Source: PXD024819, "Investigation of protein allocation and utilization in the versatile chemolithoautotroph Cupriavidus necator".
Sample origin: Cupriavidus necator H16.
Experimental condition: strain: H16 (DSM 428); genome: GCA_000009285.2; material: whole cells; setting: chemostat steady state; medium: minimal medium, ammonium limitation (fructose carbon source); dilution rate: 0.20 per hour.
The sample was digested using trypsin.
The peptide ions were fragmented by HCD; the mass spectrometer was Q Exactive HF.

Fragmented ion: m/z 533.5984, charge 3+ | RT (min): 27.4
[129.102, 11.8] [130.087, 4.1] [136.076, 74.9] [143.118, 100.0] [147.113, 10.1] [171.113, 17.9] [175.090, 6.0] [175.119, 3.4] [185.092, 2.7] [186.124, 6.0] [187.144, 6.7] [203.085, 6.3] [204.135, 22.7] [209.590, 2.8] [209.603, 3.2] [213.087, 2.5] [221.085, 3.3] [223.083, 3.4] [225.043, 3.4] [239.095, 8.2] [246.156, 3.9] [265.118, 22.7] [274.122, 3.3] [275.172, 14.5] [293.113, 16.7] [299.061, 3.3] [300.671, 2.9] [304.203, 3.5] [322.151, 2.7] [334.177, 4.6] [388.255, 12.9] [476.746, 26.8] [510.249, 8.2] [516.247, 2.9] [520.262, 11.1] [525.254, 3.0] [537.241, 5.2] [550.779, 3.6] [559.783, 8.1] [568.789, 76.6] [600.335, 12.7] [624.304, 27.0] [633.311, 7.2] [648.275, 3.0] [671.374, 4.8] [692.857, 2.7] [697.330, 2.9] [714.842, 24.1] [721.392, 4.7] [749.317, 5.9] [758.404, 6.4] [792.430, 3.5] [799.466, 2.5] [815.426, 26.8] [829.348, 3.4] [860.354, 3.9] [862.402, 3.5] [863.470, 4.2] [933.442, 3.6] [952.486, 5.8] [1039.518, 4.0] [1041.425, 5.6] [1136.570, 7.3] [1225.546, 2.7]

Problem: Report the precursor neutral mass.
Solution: That works out to 1597.773 Da: (m/z − 1.00728) × 3.

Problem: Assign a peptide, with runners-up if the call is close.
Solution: GLYEPSHGSAPDIAGK (99%)

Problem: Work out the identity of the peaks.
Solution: a2 = 143.118, y12++ = 568.789, immonium Y = 136.076, y13-H2O++ = 624.304, y9 = 815.426, y10++ = 476.746, y14++ = 714.842, int(YE-CO) = 265.118, y2 = 204.135, b2 = 171.113, int(YE) = 293.113, y3 = 275.172, y4 = 388.255, y6 = 600.335, y1-H2O = 129.102, y11++ = 520.262, y1 = 147.113, y12-H2O++ = 559.783, y12 = 1136.570, y13++ = 633.311, y8 = 758.404, y2-H2O = 186.124, y10 = 952.486, int(PSHGSA) = 537.241, y7 = 671.374, b3 = 334.177, y1-NH3 = 130.087, y11 = 1039.518, y6++ = 300.671, int(PSH) = 322.151, int(PS) = 185.092, int(PD) = 213.087

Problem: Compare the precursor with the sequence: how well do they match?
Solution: Compared with the calculated m/z (533.5985), the error amounts to -0.2 ppm.